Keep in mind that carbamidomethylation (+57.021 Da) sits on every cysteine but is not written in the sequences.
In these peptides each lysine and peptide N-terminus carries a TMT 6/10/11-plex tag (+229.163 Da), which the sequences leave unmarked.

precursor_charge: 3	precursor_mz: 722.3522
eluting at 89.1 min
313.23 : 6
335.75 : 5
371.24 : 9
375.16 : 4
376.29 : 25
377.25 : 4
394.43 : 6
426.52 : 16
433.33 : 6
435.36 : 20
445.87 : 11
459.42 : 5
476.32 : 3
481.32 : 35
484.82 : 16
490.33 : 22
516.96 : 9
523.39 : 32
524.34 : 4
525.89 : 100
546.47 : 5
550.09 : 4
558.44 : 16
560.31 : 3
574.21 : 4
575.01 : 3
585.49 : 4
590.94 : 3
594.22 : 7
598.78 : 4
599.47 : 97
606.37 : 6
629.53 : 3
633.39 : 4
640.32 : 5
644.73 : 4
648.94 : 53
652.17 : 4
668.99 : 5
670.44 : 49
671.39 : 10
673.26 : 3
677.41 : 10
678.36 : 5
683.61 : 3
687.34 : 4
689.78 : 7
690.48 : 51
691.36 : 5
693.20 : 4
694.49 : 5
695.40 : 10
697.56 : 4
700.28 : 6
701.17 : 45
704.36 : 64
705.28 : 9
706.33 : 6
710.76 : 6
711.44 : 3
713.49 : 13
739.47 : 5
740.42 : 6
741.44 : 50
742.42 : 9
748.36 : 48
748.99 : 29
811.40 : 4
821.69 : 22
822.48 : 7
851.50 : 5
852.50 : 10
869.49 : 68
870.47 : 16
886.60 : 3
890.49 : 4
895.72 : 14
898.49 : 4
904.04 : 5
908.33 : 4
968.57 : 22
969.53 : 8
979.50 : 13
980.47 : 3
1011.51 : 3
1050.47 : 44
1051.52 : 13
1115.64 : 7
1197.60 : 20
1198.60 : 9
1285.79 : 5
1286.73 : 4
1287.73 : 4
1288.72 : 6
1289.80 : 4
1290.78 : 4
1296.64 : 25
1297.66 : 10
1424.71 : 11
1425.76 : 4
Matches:
1. SCTNESAAFVQAM(ox)M(ox)K - 99%
Theoretical neutral mass: 2164.0368 Da
Bond coverage: 9 of 14
Source protein: Carnitine O-palmitoyltransferase 1, muscle isoform (Cpt1b, Q924X2)
Position in protein: 607-621
Observed mass: 2164.035 Da
Order not fixed by the main ion series: S1-S6
What each peak is:
335.75,y(3)^2
371.24,y(4)^2
376.29,y(1)
377.25,y(1)+i
435.36,y(5)^2
481.32,b(7)-H2O^2
484.82,y(6)^2
490.33,b(7)^2
516.96,b(8)-H2O^2
523.39,y(2)
524.34,y(2)+i
525.89,b(8)^2
558.44,y(7)^2
560.31,b(3)-H2O
599.47,b(9)^2
629.53,y(9)^2
648.94,b(10)^2
670.44,y(3)
671.39,y(3)+i
741.44,y(4)
742.42,y(4)+i
748.36,b(12)^2
851.50,y(5)-H2O
852.50,y(5)-NH3
869.49,y(5)
870.47,y(5)+i
890.49,b(6)-H2O
895.72,b(14)^2
968.57,y(6)
969.53,y(6)+i
979.50,b(7)
980.47,b(7)+i
1050.47,b(8)
1051.52,b(8)+i
1115.64,y(7)
1197.60,b(9)
1198.60,b(9)+i
1296.64,b(10)
1297.66,b(10)+i
1424.71,b(11)
1425.76,b(11)+i

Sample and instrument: Organism of origin: Mus musculus. The protease here was trypsin. Instrument and fragmentation method: Orbitrap Fusion Lumos, CID. MS2 resolution: low (0.5 m/z tolerance).